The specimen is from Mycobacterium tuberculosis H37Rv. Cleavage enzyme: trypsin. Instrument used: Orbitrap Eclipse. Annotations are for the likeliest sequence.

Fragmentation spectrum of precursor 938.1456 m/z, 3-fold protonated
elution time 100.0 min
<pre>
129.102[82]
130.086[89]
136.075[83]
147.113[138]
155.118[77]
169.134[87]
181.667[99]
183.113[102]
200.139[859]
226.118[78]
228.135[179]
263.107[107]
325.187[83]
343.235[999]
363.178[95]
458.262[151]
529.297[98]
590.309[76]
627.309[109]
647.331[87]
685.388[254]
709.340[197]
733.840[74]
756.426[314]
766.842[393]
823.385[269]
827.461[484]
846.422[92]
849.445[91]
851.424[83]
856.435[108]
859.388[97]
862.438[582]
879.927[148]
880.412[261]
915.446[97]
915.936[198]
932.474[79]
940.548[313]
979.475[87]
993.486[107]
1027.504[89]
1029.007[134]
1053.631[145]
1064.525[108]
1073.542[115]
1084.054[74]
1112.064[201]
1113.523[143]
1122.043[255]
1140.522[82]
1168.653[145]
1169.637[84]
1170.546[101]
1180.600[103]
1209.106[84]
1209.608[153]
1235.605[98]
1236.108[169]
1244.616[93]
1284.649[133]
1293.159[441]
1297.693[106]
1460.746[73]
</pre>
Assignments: none made
Plausible peptides: no confident match
Neutral mass: 2811.415 Da